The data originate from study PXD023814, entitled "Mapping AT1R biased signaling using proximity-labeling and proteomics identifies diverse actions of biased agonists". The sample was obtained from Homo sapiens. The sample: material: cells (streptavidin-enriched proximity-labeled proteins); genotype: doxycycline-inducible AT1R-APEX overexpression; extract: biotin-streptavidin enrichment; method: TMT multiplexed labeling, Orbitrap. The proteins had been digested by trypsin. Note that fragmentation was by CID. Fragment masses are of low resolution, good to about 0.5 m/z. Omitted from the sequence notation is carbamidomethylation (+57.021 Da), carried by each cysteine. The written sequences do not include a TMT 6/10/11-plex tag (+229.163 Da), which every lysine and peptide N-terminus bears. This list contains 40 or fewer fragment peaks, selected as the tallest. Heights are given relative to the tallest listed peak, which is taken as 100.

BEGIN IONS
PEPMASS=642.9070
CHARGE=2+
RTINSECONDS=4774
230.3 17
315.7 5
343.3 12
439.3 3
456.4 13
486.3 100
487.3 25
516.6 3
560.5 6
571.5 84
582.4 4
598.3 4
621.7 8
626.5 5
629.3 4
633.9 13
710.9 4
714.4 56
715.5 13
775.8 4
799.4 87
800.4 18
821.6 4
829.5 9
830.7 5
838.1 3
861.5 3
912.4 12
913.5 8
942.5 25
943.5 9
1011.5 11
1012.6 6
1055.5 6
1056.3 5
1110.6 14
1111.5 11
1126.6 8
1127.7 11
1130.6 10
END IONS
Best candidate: ILDLDLVVR (99%)
Formula: C56[13C]4H106N13[15N]O16; Theoretical neutral mass: 1283.8016 Da; Error: -1.7 ppm; Bond coverage: 7 of 8; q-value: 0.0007; Taxon: Homo sapiens; Observed mass: 1283.799 Da; Order not shown by the fragments: L4-D5
Annotated peaks: 486.3: y(4); 714.4: y(6); 829.5: y(7); 942.5: y(8); 343.3: b(1); 456.4: b(2); 571.5: b(3); 799.4: b(5); 912.4: b(6); 1011.5: b(7); 1110.6: b(8); 439.3: b(2)-17; 633.9: precursor-18^2; 487.3: y(4) isotope; 715.5: y(6) isotope; 800.4: b(5) isotope; 913.5: b(6) isotope; 943.5: y(8) isotope; 1012.6: b(7) isotope; 1111.5: b(8) isotope